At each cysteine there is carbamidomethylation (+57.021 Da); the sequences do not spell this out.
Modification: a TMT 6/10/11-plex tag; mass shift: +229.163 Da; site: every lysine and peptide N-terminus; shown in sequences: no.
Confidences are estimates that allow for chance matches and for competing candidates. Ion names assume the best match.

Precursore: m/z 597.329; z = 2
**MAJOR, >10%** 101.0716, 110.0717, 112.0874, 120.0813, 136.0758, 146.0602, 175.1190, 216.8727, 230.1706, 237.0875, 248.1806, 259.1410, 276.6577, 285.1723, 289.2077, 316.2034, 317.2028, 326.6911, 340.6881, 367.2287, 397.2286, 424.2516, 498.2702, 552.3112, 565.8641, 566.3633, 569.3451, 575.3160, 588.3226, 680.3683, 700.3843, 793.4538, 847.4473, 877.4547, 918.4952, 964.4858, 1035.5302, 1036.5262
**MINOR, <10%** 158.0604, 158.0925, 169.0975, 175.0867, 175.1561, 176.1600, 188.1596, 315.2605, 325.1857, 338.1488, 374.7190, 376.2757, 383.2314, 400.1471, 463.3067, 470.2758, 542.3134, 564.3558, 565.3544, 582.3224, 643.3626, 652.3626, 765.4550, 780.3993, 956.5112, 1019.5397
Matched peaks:
112.09	Imm-R-NH3
120.08	Imm-F
158.09	y1-NH3
175.12	y1
230.17	tag ion
259.14	y2-NH3
289.21	a1
317.20	b1
542.31	b4
588.32	precursor-H2O++
643.36	b5
700.38	b6
780.40	y8
847.45	b7
877.45	y9
918.50	b8
1019.54	b9
Rank 1: SPGATGFATR 0.99
Modifications: only the fixed ones | Monoisotopic mass: 1192.6403 Da | Share of listed intensity explained: 34% | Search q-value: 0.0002 | Order not fixed by the main ion series: G3-A4

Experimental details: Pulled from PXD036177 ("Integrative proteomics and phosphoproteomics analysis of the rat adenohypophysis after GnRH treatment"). Organism(s): Rattus norvegicus. Conditions of this sample: material: adenohypophysis; multiplexed conditions: negative control and GnRH (gonadorelin) treated. Protein digestion was performed with trypsin. Spectra were acquired by HCD fragmentation; the instrument was Q Exactive HF.